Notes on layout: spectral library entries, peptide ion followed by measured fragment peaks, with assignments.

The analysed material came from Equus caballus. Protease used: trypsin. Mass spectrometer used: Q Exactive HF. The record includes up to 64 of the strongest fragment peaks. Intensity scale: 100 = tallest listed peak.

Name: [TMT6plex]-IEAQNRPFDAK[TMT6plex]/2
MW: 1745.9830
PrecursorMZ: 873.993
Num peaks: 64
155.126 4
156.123 5
158.136 12
159.133 7
173.150 5
176.159 11
186.153 3
188.159 6
230.170 88 intact tag
302.983 3
315.259 17 a1
343.254 20 b1
376.275 16 y1
444.302 5 a2
447.312 100 y2
472.296 24 b2
543.334 11 b3
562.339 8 y3
638.354 17 y9^2+
650.845 38 b9^2+
671.392 11 b4
688.418 5
695.369 9
785.435 7 b5
786.424 4
794.934 4
795.434 8
802.461 5
806.460 33 y5
829.393 5
843.982 7
844.483 8
852.987 8
856.974 7
864.991 7 p-H2O^2+
865.486 66 p-NH3^2+
896.513 3
899.514 11
913.541 3 a6
924.510 12 b6-NH3
941.536 12 b6
962.559 3 y6
1059.578 3 y7-NH3
1076.603 3 y7
1118.574 3
1143.556 7
1146.568 3
1202.683 3
1203.676 4
1228.701 4
1258.668 3 y9-NH3
1275.700 9 y9
1283.657 11 b9-NH3
1300.684 67 b9
1371.726 3 b10
1387.725 4 y10-NH3
1389.732 11
1404.742 13 y10
1517.827 12
1529.828 4
1571.840 14
1572.839 23
1588.864 33
1589.863 98
Assignment confidence: 0.99